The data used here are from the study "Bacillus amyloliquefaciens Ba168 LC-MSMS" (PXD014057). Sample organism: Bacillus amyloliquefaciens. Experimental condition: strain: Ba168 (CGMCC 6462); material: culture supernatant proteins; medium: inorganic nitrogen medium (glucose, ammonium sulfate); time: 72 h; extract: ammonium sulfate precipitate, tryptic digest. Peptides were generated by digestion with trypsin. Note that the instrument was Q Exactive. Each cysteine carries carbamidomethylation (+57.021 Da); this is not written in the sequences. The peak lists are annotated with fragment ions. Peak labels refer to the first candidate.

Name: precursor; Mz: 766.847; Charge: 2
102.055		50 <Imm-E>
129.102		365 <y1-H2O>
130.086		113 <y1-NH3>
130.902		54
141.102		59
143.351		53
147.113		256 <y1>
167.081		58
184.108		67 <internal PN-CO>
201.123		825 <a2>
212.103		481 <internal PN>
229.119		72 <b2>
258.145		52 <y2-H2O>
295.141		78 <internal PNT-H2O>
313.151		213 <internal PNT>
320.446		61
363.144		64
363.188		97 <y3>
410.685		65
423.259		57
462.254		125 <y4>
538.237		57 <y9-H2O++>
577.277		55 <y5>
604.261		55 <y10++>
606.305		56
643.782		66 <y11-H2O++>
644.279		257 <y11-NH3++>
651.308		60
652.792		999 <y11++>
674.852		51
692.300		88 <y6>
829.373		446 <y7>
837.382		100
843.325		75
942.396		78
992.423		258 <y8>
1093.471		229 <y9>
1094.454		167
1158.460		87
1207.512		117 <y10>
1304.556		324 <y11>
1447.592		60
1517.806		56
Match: DIPNTYHDDVSEK (prob. 99%)
Modified residues: none | Molecular formula: C65H97N17O26 | Explained intensity: 82% | Bond coverage: 10 of 12 | Neutral mass: 1531.679 Da